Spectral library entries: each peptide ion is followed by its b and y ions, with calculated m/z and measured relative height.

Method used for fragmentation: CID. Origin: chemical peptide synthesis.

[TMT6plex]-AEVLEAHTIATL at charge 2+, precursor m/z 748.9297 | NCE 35
> 430.250 = 3 b2+
> 490.274 = 20 b7++
> 518.318 = 24 y5+
> 529.318 = 4 b3+
> 540.798 = 63 b8++
> 597.340 = 30 b9++
> 632.859 = 100 b10++
> 642.402 = 7 b4+
> 655.377 = 6 y6+
> 683.382 = 63 b11++
> 726.414 = 10 y7+
> 771.445 = 30 b5+
> 842.482 = 29 b6+
> 979.541 = 16 b7+
> 1080.589 = 4 b8+

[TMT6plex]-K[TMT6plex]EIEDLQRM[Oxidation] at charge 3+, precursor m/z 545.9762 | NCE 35
> 358.739 = 3 b2++
> 415.281 = 2 b3++
> 479.802 = 2 b4++
> 525.250 = 100 y8++
> 537.316 = 12 b5++
> 563.297 = 3 y4+
> 593.858 = 2 b6++
> 657.887 = 2 b7++

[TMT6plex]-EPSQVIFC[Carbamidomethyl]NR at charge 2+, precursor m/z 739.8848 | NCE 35
> 289.162 = 1 y2+
> 359.213 = 46 b1+
> 449.193 = 4 y3+
> 456.266 = 3 b2+
> 543.298 = 4 b3+
> 560.782 = 4 y9++
> 596.261 = 10 y4+
> 671.356 = 11 b4+
> 709.345 = 12 y5+
> 770.425 = 18 b5+
> 808.413 = 6 y6+
> 883.509 = 20 b6+
> 936.472 = 4 y7+
> 1023.504 = 3 y8+
> 1030.577 = 13 b7+
> 1120.557 = 100 y9+
> 1190.608 = 3 b8+
> 1304.651 = 6 b9+

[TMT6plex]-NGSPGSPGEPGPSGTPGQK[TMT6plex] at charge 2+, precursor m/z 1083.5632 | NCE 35
> 344.213 = 4 b1+
> 376.276 = 4 y1+
> 401.235 = 3 b2+
> 488.267 = 20 b3+
> 504.334 = 2 y2+
> 561.356 = 2 y3+
> 577.822 = 2 y10++
> 642.341 = 8 b5+
> 658.409 = 61 y4+
> 719.380 = 4 y13++
> 729.373 = 37 b6+
> 759.456 = 4 y5+
> 816.478 = 7 y6+
> 826.426 = 1 b7+
> 839.934 = 9 y16++
> 883.447 = 8 b8+
> 903.510 = 3 y7+
> 911.960 = 1 y18++
> 1000.562 = 13 y8+
> 1012.490 = 89 b9+
> 1057.584 = 6 y9+
> 1109.542 = 2 b10+
> 1154.637 = 100 y10+
> 1166.564 = 5 b11+
> 1283.679 = 3 y11+
> 1340.701 = 3 y12+
> 1350.649 = 4 b13+
> 1407.670 = 3 b14+
> 1437.754 = 38 y13+
> 1508.718 = 16 b15+
> 1524.786 = 3 y14+
> 1581.807 = 2 y15+
> 1678.860 = 15 y16+
> 1790.851 = 3 b18+
> 1822.913 = 2 y18+

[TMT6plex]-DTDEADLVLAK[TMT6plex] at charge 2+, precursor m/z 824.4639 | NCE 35
> 345.197 = 16 b1+
> 376.276 = 37 y1+
> 446.245 = 7 b2+
> 447.313 = 41 y2+
> 560.397 = 60 y3+
> 561.272 = 100 b3+
> 659.465 = 26 y4+
> 690.314 = 28 b4+
> 761.352 = 16 b5+
> 772.549 = 85 y5+
> 876.378 = 100 b6+
> 887.576 = 16 y6+
> 958.613 = 24 y7+
> 989.462 = 29 b7+
> 1087.656 = 56 y8+
> 1088.531 = 76 b8+
> 1201.615 = 27 b9+
> 1202.683 = 25 y9+
> 1272.652 = 23 b10+
> 1303.731 = 13 y10+

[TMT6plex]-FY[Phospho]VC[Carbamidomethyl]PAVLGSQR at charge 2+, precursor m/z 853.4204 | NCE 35
> 303.178 = 3 y2+
> 330.195 = 2 y6++
> 365.714 = 2 y7++
> 377.239 = 34 b1+
> 390.210 = 4 y3+
> 447.231 = 40 y4+
> 560.315 = 60 y5+
> 620.268 = 31 b2+
> 659.383 = 30 y6+
> 665.305 = 2 y11++
> 719.337 = 39 b3+
> 730.421 = 8 y7+
> 827.473 = 100 y8+
> 879.367 = 58 b4+
> 976.420 = 5 b5+
> 987.504 = 56 y9+
> 1047.457 = 40 b6+
> 1086.572 = 34 y10+
> 1146.526 = 78 b7+
> 1259.610 = 53 b8+
> 1316.631 = 11 b9+
> 1329.602 = 25 y11+
> 1403.663 = 2 b10+
> 1531.722 = 17 b11+

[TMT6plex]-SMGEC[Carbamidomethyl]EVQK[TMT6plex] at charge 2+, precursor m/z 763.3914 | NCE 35
> 317.202 = 19 b1+
> 366.726 = 3 y4++
> 376.276 = 79 y1+
> 448.243 = 18 b2+
> 504.334 = 46 y2+
> 505.264 = 27 b3+
> 511.263 = 3 y6++
> 539.774 = 9 y7++
> 603.403 = 58 y3+
> 605.294 = 22 y8++
> 634.307 = 61 b4+
> 732.445 = 100 y4+
> 794.337 = 17 b5+
> 892.476 = 52 y5+
> 923.380 = 64 b6+
> 1021.519 = 21 y6+
> 1022.448 = 42 b7+
> 1078.540 = 38 y7+
> 1150.507 = 55 b8+
> 1209.581 = 22 y8+

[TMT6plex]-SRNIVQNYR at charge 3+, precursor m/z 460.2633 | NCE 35
> 175.119 = 22 y1+
> 237.155 = 32 b2++
> 290.646 = 1 y4++
> 294.177 = 35 b3++
> 317.202 = 5 b1+
> 338.182 = 10 y2+
> 340.180 = 3 y5++
> 350.719 = 19 b4++
> 400.253 = 31 b5++
> 452.225 = 22 y3+
> 453.743 = 5 y7++
> 464.282 = 17 b6++
> 473.303 = 12 b2+
> 521.304 = 100 b7++
> 531.794 = 3 y8++
> 580.284 = 92 y4+
> 587.346 = 3 b3+
> 602.835 = 46 b8++
> 679.352 = 38 y5+
> 700.430 = 3 b4+
> 792.436 = 15 y6+
> 799.499 = 4 b5+
> 906.479 = 10 y7+
> 927.557 = 3 b6+
> 1041.600 = 4 b7+

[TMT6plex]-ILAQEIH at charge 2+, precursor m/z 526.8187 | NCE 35
> 156.077 = 19 y1+
> 269.161 = 17 y2+
> 343.254 = 4 b1+
> 398.203 = 2 y3+
> 456.338 = 10 b2+
> 597.299 = 2 y5+
> 655.434 = 10 b4+
> 710.383 = 3 y6+
> 784.477 = 68 b5+
> 897.561 = 100 b6+

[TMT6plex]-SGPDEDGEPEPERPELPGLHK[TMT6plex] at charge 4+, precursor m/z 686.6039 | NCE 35
> 257.171 = 11 y2++
> 317.202 = 2 b1+
> 342.224 = 2 y4++
> 374.224 = 4 b2+
> 376.276 = 13 y1+
> 390.750 = 12 y5++
> 425.929 = 2 y9+++
> 447.292 = 10 y6++
> 501.294 = 13 y11+++
> 513.335 = 21 y2+
> 544.309 = 1 y12+++
> 560.340 = 4 y8++
> 576.660 = 100 y13+++
> 586.303 = 15 b4+
> 619.674 = 2 y14+++
> 626.419 = 2 y3+
> 638.390 = 24 y9++
> 702.912 = 1 y10++
> 715.346 = 9 b5+
> 720.037 = 4 y17+++
> 751.438 = 44 y11++
> 780.493 = 5 y5+
> 790.047 = 7 b20+++
> 809.738 = 2 y20+++
> 812.868 = 1 b13++
> 815.959 = 5 y12++
> 830.373 = 18 b6+
> 864.486 = 81 y13++
> 887.394 = 10 b7+
> 893.577 = 1 y6+
> 925.916 = 15 b15++
> 929.007 = 1 y14++
> 957.518 = 3 y15++
> 982.458 = 17 b16++
> 1015.031 = 1 y16++
> 1016.437 = 34 b8+
> 1030.984 = 1 b17++
> 1059.495 = 9 b18++
> 1116.037 = 13 b19++
> 1242.532 = 2 b10+